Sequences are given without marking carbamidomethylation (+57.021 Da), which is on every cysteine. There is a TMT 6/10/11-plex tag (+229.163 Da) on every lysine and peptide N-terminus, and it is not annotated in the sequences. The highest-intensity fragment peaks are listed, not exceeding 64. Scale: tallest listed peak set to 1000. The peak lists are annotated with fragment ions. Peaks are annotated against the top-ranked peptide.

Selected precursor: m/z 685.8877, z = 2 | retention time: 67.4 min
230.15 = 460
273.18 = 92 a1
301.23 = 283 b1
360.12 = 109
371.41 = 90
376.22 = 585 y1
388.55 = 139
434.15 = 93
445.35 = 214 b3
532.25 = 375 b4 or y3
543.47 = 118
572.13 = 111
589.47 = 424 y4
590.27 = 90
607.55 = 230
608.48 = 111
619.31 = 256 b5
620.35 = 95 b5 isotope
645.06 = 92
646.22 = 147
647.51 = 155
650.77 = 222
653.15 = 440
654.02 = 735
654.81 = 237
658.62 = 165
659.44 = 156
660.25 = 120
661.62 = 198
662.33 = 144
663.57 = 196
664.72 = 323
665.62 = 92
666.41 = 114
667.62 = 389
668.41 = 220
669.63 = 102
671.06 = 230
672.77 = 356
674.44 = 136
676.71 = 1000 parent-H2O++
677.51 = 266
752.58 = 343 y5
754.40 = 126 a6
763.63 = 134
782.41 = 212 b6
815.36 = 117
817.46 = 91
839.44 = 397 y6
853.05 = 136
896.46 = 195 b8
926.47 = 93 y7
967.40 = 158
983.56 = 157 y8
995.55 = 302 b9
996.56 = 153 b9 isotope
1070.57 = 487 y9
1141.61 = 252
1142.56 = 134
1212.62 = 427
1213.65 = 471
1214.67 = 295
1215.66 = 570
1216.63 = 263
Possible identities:
1. ASGSSYGGVK (confident, 99%)
PTMs: only the fixed ones
Molecular formula: C54[13C]8H101N13[15N]2O19
Theoretical neutral mass: 1369.7607 Da
Precursor mass error: +0.1 ppm
Intensity explained: 37%
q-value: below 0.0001
Organism: Homo sapiens
Measured neutral mass: 1369.761 Da

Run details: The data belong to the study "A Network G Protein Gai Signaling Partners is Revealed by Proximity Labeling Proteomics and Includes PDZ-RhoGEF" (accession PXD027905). The material is from Homo sapiens. Proteins were subjected to digestion with trypsin. The instrument was Orbitrap Fusion, and the fragmentation method was CID. Fragment m/z values are accurate only to about 0.5.